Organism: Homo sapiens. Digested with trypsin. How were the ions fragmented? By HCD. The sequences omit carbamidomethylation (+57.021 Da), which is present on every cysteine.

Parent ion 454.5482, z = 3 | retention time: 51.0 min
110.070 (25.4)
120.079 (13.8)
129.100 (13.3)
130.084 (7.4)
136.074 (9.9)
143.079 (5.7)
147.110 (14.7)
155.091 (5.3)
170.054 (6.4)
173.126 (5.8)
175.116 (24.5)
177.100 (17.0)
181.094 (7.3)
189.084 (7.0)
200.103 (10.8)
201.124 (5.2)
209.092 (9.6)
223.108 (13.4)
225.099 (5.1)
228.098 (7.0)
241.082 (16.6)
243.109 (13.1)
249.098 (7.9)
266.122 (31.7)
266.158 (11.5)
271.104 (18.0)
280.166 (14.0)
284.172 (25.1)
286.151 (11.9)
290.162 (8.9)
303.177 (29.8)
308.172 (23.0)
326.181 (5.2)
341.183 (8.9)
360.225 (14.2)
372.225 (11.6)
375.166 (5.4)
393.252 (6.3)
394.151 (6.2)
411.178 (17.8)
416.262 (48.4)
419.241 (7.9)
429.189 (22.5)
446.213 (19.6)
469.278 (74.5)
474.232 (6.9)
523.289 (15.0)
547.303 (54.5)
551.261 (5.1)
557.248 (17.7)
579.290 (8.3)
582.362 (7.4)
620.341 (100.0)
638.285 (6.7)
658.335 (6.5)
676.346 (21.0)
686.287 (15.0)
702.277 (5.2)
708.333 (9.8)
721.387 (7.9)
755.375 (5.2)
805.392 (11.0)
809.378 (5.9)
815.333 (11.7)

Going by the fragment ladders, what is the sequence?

Precursor m/z 454.5482, charge 3+, neutral mass 1360.623 Da.

y series, C-terminal end first, starting from the mass of water plus a proton (19.018):
y1 175.116: +156.098 = R
y2 303.177: +128.061 = Q
y3 416.262: +113.085 = L/I
y4 547.303: +131.041 = M
y5 676.346: +129.043 = E
y6 805.392: +129.046 = E
Step from the last y ion to MH+: 556.24 = unidentified residues

b series from the N-terminal end, starting value H+ (1.007):
b2 266.122: +265.115 = a gap that may be H + Q (this step gives no order)
b3 429.189: +163.067 = Y
b4 557.248: +128.059 = Q
b5 686.287: +129.039 = E
b6 815.333: +129.046 = E

That gives [265.115 Da]YQEEMLQR; these steps do not settle the rest. Mass does not tell L from I, so L stands for either.

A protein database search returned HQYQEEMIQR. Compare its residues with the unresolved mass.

265.115 Da is HQ, whose residues add up to 265.117.
Calculated mass 1360.619 Da; observed 1360.623 Da.

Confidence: 99%
Interpreted peaks: 110.07 = immonium H, 136.07 = immonium Y, 175.12 = y1, 249.10 = b2-NH3, 266.12 = b2, 286.15 = y2-NH3, 303.18 = y2, 411.18 = b3-H2O, 416.26 = y3, 429.19 = b3, 547.30 = y4, 557.25 = b4, 658.34 = y5-H2O, 676.35 = y5, 686.29 = b5, 805.39 = y6, 815.33 = b6